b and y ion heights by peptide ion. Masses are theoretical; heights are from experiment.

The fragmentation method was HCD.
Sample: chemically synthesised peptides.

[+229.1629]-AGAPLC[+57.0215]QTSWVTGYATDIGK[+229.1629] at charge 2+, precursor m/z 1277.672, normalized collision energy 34
301.21 16 b1
358.23 28 b2
376.28 36 y1
429.27 88 b3
433.30 56 y2
546.38 100 y3
639.40 20 b5
661.41 20 y4
762.46 24 y5
799.43 20 b6
833.49 24 y6
927.49 16 b7
1028.54 16 b8
1053.58 36 y8
1115.57 16 b9
1154.63 56 y9
1253.69 24 y10
1301.65 16 b10
1400.72 16 b11

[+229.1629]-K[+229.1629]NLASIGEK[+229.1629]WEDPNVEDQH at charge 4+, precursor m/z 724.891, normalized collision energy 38
156.08 100 y1
284.14 7 y2
294.22 5 b1 2+
351.24 13 b2 2+
399.16 9 y3
407.78 18 b3 2+
443.30 24 b4 2+
486.82 30 b5 2+
528.20 4 y4
543.36 14 b6 2+
543.68 13 b9 3+
571.87 5 b7 2+
587.43 6 b1
605.71 8 b10 3+
627.27 3 y5
636.39 9 b8 2+
648.72 16 b11 3+
687.06 89 b12 3+
701.47 4 b2
719.42 5 b13 3+
757.43 25 b14 3+
790.45 4 b15 3+
814.56 3 b3
815.02 6 b9 2+
838.37 9 y7
871.81 4 b17 3+
885.59 4 b4
908.06 2 b10 2+
972.58 8 b11 2+
1030.09 20 b12 2+
1078.62 1 b13 2+
1085.71 1 b6
1135.64 5 b14 2+
1271.77 2 b8

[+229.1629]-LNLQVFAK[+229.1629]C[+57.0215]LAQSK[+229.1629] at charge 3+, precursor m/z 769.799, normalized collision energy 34
343.25 94 b1
376.28 72 y1
457.30 61 b2
463.31 78 y2
570.38 44 b3
591.37 61 y3
646.89 39 y7 2+
662.40 100 y4
682.41 50 y8 2+
686.94 100 b8 2+
698.44 56 b4
755.94 89 y9 2+
766.95 83 b9 2+
775.49 33 y5
797.51 44 b5
805.48 50 y10 2+
823.50 67 b10 2+
859.02 56 b11 2+
869.51 50 y11 2+
923.04 39 b12 2+
926.05 22 y12 2+
935.52 33 y6
944.58 22 b6
966.56 11 b13 2+
983.07 72 y13 2+
1015.61 11 b7
1292.78 6 y7

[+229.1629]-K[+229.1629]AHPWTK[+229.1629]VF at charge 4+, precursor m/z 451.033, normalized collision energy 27
166.09 2 y1
265.15 1 y2
265.85 1 b3 3+
329.74 4 b2 2+
360.22 8 b5 3+
393.91 4 b6 3+
398.27 100 b3 2+
503.80 14 y6 2+
512.99 6 b7 3+
546.01 1 b8 3+
622.41 4 y3
723.46 8 y4
909.54 1 y5

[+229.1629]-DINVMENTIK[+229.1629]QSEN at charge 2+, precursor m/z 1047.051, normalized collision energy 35
133.06 2 y1
345.20 100 b1
458.28 31 b2
477.19 1 y4
572.32 65 b3
671.39 36 b4
802.43 17 b5
808.96 16 b10 2+
834.45 23 y5
872.99 10 b11 2+
916.50 5 b12 2+
931.48 15 b6
947.54 6 y6
981.02 8 b13 2+
1045.52 10 b7
1048.58 5 y7
1146.57 10 b8
1162.63 6 y8
1259.65 5 b9
1291.67 5 y9
1422.71 5 y10
1521.78 2 y11
1635.82 2 y12

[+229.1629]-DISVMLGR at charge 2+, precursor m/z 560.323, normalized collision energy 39
175.12 67 y1
232.14 9 y2
345.20 49 b1
458.28 17 b2
476.26 10 y4
545.31 51 b3
575.33 6 y5
644.38 61 b4
662.37 17 y6
775.45 100 y7
888.51 9 b6
945.53 9 b7

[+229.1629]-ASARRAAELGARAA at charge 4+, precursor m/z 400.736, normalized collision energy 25
161.09 6 y2
223.13 6 y5 2+
257.83 10 b5 3+
279.67 7 y6 2+
281.51 5 b6 3+
301.21 3 b1
305.19 8 b7 3+
308.19 3 b4 2+
317.19 8 y3
348.20 78 b8 3+
385.90 16 b9 3+
388.23 17 y4
404.91 11 b10 3+
428.58 13 b11 3+
445.25 100 y5
493.28 5 y10 2+
504.30 5 b13 3+
558.34 31 y6
687.38 5 y7
758.42 3 y8

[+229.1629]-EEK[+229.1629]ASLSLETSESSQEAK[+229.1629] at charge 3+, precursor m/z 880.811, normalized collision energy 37
359.21 10 b1
376.28 56 y1
423.26 9 b3 2+
447.31 71 y2
458.78 11 b4 2+
488.26 7 b2
502.29 39 b5 2+
558.84 42 b6 2+
576.36 48 y3
602.35 99 b7 2+
658.89 41 b8 2+
704.41 25 y4
723.42 100 b9 2+
773.94 37 b10 2+
791.45 36 y5
817.46 19 b11 2+
845.51 6 b3
878.48 50 y6
881.98 38 b12 2+
925.49 11 b13 2+
969.01 6 b14 2+
1003.58 9 b5
1007.52 15 y7
1033.04 4 b15 2+
1094.55 22 y8
1097.56 6 b16 2+
1116.67 5 b6
1195.60 16 y9
1203.70 6 b7
1316.78 3 b8
1324.64 8 y10
1445.83 4 b9

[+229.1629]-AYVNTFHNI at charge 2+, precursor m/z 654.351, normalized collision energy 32
132.10 1 y1
246.14 14 y2
301.21 8 b1
383.20 46 y3
464.27 12 b2
530.27 3 y4
531.78 61 b7 2+
563.34 15 b3
588.80 64 b8 2+
677.38 29 b4
778.43 66 b5
925.50 100 b6
1062.56 5 b7

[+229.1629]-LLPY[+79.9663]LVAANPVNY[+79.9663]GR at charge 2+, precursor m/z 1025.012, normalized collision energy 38
175.12 7 y1
232.14 4 y2
343.25 100 b1
456.34 88 b2
475.17 5 y3
553.39 1 b3
589.21 7 y4
688.28 2 y5
785.33 24 y6
796.42 3 b4
899.38 7 y7
909.50 4 b5
970.41 8 y8
1008.57 5 b6
1041.45 12 y9
1079.61 3 b7
1140.52 5 y10
1150.65 2 b8
1253.60 4 y11
1264.69 3 b9
1593.69 9 y13
1706.77 2 y14

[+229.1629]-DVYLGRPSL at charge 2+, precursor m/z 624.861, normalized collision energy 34
316.19 45 y3
345.20 55 b1
444.27 27 b2
467.27 100 b6 2+
559.31 9 b8 2+
607.33 36 b3
720.41 27 b4
777.43 9 b5
805.46 18 y7
904.53 27 y8

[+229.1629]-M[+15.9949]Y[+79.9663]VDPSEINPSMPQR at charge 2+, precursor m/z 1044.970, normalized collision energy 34
175.12 19 y1
377.21 8 b1
400.23 42 y3
531.27 9 y4
620.24 4 b2
715.36 44 y6
719.30 6 b3
829.40 20 y7
834.33 64 b4
942.48 26 y8
1071.53 6 y9
1147.46 3 b7
1255.61 100 y11
1370.64 4 y12
1374.58 5 b9

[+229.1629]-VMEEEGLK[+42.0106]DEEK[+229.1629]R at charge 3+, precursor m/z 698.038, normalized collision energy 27
175.12 13 y1
266.69 47 y2 2+
329.24 27 b1
331.21 17 y3 2+
395.73 100 y4 2+
453.25 7 y5 2+
460.28 7 b2
538.30 4 y6 2+
589.32 8 b3
623.35 45 y8 2+
687.87 25 y9 2+
718.36 12 b4
752.40 12 y10 2+
816.92 5 y11 2+
847.41 17 b5
882.44 27 y12 2+
904.43 4 b6
959.50 13 b12 2+
1017.51 6 b7
1302.64 12 b9